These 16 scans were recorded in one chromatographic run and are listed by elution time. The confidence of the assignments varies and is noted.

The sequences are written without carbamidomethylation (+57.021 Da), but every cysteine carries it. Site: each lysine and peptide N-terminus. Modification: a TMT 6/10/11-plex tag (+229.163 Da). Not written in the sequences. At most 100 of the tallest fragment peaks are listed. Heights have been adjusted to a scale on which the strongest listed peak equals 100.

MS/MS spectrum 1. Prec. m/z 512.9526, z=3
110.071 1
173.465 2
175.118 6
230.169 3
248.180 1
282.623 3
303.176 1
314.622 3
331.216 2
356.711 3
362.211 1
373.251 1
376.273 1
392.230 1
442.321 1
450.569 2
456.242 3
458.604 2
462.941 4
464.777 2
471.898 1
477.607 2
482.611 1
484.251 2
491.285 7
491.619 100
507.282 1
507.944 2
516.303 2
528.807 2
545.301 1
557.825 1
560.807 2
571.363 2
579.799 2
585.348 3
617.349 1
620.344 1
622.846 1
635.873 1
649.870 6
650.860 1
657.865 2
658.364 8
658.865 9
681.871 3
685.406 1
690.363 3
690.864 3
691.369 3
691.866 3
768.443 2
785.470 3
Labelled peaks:
175.118  y1 +R
545.301  y4 +QLE
516.303  y6++ +KE
560.807  b5++
617.349  b6++ +L
681.871  b7++ +E
331.216  a1
491.619  p-CH4SO+++
507.282  p-NH3+++
230.169  intact tag
Candidates: {"EM(ox)KEQLER": "70%"}
Neutral mass: 1535.836 Da

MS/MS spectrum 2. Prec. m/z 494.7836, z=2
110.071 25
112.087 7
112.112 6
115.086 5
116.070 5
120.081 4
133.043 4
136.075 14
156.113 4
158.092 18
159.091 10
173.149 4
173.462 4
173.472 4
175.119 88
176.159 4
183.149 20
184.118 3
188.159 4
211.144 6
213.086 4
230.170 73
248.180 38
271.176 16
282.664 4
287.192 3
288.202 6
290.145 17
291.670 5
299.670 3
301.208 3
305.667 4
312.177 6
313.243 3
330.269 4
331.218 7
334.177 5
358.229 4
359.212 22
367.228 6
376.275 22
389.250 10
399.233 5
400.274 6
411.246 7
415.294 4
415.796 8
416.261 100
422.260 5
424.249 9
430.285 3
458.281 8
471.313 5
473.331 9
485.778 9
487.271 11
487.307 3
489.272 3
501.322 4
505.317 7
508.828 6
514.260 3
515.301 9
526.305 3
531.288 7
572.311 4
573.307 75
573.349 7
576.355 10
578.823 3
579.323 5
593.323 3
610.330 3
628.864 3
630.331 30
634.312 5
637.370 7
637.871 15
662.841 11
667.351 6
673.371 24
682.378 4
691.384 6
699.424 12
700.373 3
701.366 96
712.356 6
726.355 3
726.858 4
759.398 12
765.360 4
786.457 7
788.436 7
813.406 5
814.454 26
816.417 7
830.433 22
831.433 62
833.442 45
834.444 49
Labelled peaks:
175.119  y1 +R
288.202  y2 +L
416.261  y4 +GA
531.288  y5 +D
359.212  b1 +E
458.281  b2 +V
573.307  b3 +D
630.331  b4 +G
701.366  b5 +A
814.454  b6 +L
158.092  y1-NH3
271.176  y2-NH3
399.233  y4-NH3
514.260  y5-NH3
331.218  a1
430.285  a2
673.371  a5
786.457  a6
485.778  p-H2O++
112.087  immonium R-NH3
230.170  intact tag
Candidates: {"EVDGALR": "70%"}
Neutral mass: 987.553 Da
Likely also present: HGWGCKPDAEK [z=4] - y1 376.275, b2 424.249, y2 505.317, y3 576.355, b3 610.330, b4 667.351, y4 691.384, y5 788.436

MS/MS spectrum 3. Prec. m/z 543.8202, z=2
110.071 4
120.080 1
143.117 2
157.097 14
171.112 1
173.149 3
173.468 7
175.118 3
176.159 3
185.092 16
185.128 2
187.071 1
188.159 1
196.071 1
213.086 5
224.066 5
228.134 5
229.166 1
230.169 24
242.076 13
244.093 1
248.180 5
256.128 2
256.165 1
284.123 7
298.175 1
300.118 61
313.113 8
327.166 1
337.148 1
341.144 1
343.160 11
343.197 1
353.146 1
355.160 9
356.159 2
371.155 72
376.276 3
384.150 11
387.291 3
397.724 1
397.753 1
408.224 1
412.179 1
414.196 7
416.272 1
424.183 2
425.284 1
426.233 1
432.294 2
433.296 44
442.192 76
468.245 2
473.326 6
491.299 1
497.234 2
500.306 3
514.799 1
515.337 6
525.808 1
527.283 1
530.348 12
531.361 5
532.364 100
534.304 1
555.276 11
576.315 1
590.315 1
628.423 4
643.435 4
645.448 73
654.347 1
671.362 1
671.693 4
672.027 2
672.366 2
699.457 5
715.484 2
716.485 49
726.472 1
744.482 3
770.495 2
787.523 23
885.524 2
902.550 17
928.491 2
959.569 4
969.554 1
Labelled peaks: nothing assigned
Candidates: no confident match
Neutral mass: 1085.626 Da

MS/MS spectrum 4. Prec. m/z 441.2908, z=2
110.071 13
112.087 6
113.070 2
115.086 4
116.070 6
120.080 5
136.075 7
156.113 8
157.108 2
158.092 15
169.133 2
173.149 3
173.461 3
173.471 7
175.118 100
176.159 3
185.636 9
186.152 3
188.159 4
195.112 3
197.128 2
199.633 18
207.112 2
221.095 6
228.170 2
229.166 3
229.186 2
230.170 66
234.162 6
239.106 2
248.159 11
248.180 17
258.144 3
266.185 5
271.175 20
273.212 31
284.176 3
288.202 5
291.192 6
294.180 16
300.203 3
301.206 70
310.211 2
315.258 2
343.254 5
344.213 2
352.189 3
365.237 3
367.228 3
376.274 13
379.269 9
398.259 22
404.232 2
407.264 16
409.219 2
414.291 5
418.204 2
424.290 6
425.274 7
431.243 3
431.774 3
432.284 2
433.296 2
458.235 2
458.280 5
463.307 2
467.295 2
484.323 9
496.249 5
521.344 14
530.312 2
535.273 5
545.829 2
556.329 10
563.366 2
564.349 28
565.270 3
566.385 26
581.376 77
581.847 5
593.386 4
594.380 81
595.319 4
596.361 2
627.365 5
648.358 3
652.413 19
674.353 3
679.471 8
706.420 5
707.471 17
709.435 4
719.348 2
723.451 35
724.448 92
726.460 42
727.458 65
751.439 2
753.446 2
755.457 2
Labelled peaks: nothing assigned
Candidates: not identified
Neutral mass: 880.567 Da

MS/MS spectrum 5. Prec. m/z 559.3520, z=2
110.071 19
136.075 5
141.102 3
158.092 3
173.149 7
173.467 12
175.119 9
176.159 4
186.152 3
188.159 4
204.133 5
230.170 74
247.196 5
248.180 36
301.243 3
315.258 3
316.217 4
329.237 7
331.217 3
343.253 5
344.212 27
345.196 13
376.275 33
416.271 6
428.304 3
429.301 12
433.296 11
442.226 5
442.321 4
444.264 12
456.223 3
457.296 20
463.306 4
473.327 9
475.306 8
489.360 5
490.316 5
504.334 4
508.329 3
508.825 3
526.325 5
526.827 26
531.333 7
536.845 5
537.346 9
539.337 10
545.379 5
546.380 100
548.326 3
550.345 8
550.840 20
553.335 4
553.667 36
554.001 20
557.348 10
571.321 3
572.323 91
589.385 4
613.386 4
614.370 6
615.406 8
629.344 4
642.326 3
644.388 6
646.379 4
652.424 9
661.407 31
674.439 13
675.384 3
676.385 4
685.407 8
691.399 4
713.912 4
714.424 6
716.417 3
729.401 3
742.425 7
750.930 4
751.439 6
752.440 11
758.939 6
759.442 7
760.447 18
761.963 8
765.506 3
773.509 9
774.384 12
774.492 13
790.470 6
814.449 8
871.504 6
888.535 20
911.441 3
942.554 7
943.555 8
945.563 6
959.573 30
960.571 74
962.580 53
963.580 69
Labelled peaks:
376.275  y1 +K
433.296  y2 +G
504.334  y3 +A
674.439  y5 +LG
773.509  y6 +V
345.196  b1 +D
444.264  b2 +V
557.348  b3 +L
614.370  b4 +G
685.407  b5 +A
742.425  b6 +G
539.337  b3-H2O
416.271  a2
550.345  p-H2O++
550.840  p-NH3++
230.170  intact tag
Candidates: {"DVLGAGK": "75%"}
Neutral mass: 1116.689 Da

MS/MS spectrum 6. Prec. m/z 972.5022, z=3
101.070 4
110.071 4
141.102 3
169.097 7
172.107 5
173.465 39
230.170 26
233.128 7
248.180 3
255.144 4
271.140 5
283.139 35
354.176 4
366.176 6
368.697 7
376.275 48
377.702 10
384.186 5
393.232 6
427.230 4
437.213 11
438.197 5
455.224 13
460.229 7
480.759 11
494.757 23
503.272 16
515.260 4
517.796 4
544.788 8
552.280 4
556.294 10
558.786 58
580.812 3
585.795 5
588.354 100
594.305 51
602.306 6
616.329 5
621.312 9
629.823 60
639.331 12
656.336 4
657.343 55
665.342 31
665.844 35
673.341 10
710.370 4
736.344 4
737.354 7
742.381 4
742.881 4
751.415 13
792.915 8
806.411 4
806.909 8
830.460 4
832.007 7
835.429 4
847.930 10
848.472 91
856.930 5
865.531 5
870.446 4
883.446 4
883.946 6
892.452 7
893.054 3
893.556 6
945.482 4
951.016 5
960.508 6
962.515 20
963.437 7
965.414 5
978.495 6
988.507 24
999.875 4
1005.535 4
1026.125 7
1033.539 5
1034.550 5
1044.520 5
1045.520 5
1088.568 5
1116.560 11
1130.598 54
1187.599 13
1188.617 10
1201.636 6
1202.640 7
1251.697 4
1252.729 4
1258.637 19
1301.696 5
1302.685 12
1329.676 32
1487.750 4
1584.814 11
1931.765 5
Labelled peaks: nothing assigned
Candidates: unknown
Neutral mass: 2914.485 Da
Several fragments fit a peptide of similar m/z: YYTPPHQAAAPGQTAPANPYPDK [z=3] - y1 376.275, b2 556.294, y3 588.354, b3 657.343, y4 751.415, y5 848.472, y6 962.515, b6 988.507, y8 1130.598, b8 1187.599, y9 1201.636, b9 1258.637, y10 1302.685, b10 1329.676, y13 1584.814

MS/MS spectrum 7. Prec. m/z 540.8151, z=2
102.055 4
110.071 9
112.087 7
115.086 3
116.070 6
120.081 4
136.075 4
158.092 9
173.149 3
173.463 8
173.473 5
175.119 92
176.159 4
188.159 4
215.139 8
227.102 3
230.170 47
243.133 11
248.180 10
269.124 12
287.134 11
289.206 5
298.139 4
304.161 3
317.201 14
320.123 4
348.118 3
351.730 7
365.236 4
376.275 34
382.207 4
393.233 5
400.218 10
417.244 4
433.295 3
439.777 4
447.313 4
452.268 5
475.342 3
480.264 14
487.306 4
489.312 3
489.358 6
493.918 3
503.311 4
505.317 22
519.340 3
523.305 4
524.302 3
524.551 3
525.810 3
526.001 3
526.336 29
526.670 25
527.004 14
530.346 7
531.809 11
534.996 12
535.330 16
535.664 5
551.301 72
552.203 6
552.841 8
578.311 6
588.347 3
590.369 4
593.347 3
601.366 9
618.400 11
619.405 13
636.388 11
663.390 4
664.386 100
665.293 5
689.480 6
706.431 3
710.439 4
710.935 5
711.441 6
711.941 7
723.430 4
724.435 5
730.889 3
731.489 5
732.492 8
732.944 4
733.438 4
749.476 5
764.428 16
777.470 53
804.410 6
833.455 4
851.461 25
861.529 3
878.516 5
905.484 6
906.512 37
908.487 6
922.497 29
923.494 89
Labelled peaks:
175.119  y1 +R
304.161  y2 +E
417.244  y3 +L
601.366  y5 +AI
764.428  y6 +Y
317.201  b1 +S
480.264  b2 +Y
551.301  b3 +A
664.386  b4 +I
777.470  b5 +L
906.512  b6 +E
158.092  y1-NH3
287.134  y2-NH3
400.218  y3-NH3
289.206  a1
452.268  a2
523.305  a3
636.388  a4
749.476  a5
878.516  a6
531.809  p-H2O++
215.139  internal-LE-CO
243.133  internal-LE
102.055  immonium E
112.087  immonium R-NH3
136.075  immonium Y
230.170  intact tag
Candidates: {"SYAILER": "70%"}
Neutral mass: 1079.616 Da

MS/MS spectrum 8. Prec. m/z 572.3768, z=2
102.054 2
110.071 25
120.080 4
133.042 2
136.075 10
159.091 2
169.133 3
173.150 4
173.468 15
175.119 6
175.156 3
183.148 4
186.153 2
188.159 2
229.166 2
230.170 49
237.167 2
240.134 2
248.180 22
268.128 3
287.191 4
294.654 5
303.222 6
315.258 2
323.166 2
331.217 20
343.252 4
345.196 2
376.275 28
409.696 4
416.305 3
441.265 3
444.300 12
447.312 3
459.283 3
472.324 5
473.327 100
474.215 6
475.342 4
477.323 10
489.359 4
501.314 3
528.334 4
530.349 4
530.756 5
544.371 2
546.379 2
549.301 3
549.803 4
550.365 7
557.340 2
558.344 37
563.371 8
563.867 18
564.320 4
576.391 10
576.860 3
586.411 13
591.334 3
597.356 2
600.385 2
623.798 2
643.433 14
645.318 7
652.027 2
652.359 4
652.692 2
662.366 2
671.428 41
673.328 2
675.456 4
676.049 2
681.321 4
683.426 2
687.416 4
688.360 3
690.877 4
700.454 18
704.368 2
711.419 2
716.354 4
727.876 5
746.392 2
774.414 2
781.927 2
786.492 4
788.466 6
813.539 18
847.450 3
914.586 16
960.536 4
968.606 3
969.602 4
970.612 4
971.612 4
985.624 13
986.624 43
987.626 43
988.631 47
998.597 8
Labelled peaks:
376.275  y1 +K
473.327  y2 +P
586.411  y3 +L
643.433  y4 +G
558.344  b4
671.428  b5 +L
530.349  a4
563.371  p-H2O++
563.867  p-NH3++
230.170  intact tag
Candidates: {"SAIGLPK": "45%"}
Neutral mass: 1142.739 Da

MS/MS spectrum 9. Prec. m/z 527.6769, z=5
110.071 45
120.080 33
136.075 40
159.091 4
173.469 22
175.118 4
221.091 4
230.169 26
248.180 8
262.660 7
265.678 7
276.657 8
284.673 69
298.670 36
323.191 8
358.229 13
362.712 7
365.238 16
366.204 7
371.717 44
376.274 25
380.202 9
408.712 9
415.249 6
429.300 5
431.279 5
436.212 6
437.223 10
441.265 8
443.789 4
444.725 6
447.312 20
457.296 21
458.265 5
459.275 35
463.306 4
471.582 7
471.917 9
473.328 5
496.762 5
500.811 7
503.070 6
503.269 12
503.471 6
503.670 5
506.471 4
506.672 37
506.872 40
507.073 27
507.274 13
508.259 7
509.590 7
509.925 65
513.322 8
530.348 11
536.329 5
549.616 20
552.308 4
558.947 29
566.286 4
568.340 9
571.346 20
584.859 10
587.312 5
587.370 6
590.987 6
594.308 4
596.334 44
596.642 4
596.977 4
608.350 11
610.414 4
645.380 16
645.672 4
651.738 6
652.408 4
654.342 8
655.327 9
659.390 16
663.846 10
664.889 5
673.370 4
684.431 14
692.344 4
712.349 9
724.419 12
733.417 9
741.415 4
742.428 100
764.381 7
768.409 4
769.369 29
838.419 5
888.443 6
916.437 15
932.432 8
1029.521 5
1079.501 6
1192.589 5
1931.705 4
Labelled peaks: nothing assigned
Candidates: unassigned
Neutral mass: 2633.348 Da

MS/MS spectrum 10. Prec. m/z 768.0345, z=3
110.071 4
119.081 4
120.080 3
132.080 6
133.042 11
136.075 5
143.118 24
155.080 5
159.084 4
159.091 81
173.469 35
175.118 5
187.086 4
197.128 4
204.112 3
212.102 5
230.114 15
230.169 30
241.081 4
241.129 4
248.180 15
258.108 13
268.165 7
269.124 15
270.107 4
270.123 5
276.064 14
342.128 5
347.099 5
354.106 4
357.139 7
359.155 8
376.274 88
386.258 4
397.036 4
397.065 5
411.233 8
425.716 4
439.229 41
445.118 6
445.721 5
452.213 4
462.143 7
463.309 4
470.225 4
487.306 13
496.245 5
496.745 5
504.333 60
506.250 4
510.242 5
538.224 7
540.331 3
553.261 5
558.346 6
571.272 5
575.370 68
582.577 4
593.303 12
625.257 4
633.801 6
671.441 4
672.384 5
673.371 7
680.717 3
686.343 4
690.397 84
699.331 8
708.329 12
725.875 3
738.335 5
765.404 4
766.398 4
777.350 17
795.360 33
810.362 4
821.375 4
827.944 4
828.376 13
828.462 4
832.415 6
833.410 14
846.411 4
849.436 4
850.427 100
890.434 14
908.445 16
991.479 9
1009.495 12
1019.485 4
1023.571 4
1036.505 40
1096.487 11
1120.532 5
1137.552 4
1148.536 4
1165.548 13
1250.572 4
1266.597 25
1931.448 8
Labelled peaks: nothing assigned
Candidates: not identified
Neutral mass: 2301.082 Da

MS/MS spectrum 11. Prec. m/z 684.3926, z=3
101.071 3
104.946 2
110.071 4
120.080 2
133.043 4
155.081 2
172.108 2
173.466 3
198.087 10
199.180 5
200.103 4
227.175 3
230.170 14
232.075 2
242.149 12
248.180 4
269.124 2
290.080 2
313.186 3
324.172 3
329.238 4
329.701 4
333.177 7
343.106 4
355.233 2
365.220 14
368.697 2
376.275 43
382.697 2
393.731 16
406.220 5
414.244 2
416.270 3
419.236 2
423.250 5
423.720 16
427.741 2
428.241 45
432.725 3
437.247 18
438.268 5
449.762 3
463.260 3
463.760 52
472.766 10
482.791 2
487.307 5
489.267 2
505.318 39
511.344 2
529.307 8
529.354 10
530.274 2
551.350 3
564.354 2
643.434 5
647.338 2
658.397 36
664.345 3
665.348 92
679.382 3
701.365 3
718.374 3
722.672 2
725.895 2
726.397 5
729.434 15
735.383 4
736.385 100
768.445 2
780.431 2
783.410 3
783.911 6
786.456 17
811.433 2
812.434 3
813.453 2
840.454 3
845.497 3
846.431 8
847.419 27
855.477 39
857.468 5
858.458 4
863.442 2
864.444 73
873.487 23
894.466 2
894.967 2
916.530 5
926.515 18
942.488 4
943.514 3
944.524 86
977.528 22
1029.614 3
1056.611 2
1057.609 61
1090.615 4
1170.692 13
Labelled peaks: nothing assigned
Candidates: no confident match
Neutral mass: 2050.156 Da

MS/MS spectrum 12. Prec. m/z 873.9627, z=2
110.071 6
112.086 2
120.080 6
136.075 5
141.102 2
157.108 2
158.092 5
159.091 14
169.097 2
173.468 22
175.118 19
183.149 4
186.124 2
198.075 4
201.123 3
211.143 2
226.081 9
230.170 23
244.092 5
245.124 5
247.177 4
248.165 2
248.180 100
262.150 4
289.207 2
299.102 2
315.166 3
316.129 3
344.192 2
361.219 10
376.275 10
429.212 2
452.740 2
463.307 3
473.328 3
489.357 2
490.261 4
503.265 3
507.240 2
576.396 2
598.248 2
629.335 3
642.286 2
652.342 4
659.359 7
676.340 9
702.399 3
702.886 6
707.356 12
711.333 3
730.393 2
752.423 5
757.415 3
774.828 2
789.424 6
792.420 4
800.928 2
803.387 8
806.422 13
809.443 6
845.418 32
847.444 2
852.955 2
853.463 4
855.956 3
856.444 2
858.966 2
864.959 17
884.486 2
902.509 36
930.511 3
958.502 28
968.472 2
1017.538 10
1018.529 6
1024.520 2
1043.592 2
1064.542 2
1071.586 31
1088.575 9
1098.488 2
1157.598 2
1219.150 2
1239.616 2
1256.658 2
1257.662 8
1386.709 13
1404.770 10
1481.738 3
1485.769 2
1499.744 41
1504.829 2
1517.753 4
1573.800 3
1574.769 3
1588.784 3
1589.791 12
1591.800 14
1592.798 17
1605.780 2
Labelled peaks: nothing assigned
Candidates: no reliable match
Neutral mass: 1745.911 Da

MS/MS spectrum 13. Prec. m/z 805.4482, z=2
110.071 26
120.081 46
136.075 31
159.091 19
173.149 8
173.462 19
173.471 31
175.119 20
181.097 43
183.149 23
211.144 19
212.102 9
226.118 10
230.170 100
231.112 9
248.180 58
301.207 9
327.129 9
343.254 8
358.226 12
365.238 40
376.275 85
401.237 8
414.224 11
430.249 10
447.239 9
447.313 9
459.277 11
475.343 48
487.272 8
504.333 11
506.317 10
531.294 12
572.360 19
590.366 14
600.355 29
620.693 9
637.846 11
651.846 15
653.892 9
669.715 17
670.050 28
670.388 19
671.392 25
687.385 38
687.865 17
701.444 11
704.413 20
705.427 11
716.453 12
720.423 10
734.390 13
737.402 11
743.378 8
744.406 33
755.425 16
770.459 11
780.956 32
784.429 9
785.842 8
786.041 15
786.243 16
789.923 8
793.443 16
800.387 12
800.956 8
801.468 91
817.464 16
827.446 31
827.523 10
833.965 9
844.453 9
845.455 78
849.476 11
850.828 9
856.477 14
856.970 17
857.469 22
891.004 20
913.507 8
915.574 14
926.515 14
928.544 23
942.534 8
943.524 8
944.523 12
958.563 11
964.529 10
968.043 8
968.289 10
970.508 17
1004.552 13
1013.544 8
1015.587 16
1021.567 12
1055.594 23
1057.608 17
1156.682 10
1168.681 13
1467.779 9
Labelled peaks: nothing assigned
Candidates: not identified
Neutral mass: 1608.882 Da

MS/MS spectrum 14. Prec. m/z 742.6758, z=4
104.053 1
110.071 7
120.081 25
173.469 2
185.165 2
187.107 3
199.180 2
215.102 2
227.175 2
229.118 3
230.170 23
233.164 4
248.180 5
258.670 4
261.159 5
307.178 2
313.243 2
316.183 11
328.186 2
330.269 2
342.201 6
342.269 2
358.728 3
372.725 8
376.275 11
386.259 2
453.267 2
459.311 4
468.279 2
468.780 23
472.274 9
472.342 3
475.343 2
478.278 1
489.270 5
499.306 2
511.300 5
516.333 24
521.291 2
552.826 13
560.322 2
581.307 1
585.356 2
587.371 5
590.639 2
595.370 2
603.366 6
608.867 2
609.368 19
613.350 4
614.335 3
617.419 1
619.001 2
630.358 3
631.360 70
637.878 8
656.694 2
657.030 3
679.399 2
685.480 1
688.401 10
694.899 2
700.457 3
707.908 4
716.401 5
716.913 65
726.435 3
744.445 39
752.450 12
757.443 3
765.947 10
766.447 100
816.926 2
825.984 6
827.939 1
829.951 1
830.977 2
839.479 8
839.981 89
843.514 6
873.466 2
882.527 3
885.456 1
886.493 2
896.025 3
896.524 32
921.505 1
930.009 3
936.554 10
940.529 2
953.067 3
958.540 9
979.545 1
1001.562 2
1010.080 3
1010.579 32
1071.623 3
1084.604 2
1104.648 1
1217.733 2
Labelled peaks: nothing assigned
Candidates: no peptide assigned
Neutral mass: 2966.674 Da

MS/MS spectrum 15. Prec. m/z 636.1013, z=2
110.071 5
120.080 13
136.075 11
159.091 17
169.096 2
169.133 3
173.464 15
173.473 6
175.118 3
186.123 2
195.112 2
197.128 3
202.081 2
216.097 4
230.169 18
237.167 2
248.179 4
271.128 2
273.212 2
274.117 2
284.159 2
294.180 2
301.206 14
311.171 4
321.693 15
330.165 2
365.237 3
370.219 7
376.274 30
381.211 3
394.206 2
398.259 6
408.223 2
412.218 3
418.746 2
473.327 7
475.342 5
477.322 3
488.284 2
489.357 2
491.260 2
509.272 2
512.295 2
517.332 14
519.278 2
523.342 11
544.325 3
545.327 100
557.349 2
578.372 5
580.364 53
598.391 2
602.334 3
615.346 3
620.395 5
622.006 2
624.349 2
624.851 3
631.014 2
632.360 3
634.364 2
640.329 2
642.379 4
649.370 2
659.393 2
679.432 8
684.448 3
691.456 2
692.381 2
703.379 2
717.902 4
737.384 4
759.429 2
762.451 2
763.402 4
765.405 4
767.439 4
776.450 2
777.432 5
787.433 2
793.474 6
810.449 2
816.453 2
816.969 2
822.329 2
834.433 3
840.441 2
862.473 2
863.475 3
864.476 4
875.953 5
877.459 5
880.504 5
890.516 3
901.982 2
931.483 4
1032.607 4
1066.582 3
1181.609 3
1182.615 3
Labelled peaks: nothing assigned
Candidates: unknown
Neutral mass: 1270.188 Da

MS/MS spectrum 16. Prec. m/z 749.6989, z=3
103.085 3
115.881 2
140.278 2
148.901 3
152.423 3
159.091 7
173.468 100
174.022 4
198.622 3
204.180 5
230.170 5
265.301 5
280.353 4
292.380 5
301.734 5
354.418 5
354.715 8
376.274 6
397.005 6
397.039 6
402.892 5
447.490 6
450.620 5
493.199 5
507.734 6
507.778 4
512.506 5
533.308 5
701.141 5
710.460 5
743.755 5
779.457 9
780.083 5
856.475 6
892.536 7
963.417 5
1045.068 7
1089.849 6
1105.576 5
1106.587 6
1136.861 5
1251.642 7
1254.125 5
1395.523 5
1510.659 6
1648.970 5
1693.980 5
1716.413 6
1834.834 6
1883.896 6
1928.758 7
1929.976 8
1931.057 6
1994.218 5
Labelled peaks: nothing assigned
Candidates: unknown
Neutral mass: 2246.075 Da

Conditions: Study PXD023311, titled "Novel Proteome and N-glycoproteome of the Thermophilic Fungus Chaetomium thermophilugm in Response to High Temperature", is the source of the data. Taxonomy: Thermochaetoides thermophila. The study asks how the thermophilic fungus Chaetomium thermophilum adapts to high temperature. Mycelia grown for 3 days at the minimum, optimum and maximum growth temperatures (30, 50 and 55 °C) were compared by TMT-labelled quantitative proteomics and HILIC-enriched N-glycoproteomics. The digestion used trypsin. Instrument = Q Exactive Plus; fragmentation = HCD.